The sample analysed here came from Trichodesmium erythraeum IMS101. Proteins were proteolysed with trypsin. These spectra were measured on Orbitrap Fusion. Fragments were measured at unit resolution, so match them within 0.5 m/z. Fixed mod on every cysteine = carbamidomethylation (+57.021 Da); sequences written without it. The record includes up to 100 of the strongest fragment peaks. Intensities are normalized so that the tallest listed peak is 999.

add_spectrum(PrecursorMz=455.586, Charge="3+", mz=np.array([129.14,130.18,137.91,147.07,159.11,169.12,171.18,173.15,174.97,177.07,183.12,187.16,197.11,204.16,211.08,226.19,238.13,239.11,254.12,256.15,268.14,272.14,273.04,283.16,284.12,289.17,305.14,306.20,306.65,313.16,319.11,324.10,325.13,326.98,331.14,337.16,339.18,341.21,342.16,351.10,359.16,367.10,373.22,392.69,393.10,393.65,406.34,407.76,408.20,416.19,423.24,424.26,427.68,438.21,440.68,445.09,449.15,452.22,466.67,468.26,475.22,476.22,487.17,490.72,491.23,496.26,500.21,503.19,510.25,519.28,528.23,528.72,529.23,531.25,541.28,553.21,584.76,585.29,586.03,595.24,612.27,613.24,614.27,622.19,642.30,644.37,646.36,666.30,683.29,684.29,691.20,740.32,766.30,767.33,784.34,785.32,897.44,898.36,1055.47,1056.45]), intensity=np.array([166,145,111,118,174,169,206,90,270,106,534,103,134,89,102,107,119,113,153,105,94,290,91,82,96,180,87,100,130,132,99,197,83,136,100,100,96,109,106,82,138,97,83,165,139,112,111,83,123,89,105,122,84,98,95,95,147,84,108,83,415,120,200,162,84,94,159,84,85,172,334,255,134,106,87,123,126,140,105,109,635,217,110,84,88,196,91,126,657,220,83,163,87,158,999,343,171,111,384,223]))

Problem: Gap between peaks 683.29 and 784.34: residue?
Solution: A difference of 101.05 is observed; it matches threonine (T), residue mass 101.05.

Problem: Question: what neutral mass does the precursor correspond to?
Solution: 1363.736 Da, obtained as 3 × (m/z − 1.00728).

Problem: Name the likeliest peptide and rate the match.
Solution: VPLGTLTAHWNR
Probability correct: 99%

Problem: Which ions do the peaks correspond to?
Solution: imm W 159.11; a2 169.12; b2 197.11; y2-NH3 272.14; y2 289.17; b4 367.10; y6^2 392.69; b5 468.26; y3 475.22; y3 iso1 476.22; y9^2 528.23; y10^2 584.76; y4 612.27; y4 iso1 613.24; y5-NH3 666.30; y5 683.29; y5 iso1 684.29; y6 784.34; y6 iso1 785.32; y7 897.44; y7 iso1 898.36; y9 1055.47; y9 iso1 1056.45